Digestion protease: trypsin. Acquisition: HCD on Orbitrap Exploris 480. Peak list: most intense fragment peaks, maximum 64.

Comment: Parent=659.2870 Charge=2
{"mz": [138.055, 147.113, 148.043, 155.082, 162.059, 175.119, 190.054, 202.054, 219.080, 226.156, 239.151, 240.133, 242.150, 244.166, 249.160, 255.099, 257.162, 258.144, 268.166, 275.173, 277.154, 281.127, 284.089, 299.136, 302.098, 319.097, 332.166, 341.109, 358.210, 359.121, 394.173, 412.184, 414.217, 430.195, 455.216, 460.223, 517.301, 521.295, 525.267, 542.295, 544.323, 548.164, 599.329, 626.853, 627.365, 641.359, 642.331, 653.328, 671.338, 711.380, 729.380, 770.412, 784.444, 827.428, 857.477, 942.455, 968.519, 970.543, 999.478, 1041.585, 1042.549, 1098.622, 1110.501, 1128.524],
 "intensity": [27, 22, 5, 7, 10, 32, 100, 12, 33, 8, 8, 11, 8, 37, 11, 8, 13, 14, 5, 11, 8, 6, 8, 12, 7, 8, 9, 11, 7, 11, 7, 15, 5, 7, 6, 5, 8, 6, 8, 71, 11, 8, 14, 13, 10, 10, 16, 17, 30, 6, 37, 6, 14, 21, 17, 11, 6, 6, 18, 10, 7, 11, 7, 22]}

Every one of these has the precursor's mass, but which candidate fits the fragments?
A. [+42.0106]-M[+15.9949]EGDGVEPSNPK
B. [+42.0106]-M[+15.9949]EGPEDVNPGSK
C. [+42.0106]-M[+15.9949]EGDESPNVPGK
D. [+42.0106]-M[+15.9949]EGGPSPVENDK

Answer: A
b and y ions with a match: 14 for A, 6 for B, 8 for C and 6 for D.

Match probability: 99%
Peaks accounted for: y_1 147.113 | a_1 162.059 | b_1 190.054 | y_2-18 226.156 | y_2 244.166 | b_2-64 255.099 | internal PSN-18 281.127 | internal EGD-18 284.089 | internal PSN 299.136 | internal EGD 302.098 | b_2 319.097 | y_3 358.210 | internal EGDG 359.121 | y_8^2 414.217 | y_5-17 525.267 | y_5 542.295 | b_5 548.164 | y_6-18 653.328 | y_6 671.338 | y_7 770.412 | y_8 827.428 | y_9 942.455 | y_10 999.478 | y_11-18 1110.501 | y_11 1128.524
Probably mixed in: AM[+15.9949]LQKPDLEQK (2+), giving b_2 219.080 | y_2 275.173 | b_3 332.166 | b_4 460.223 | y_4 517.301 | y_6 729.380 | y_7 857.477 | y_9 1098.622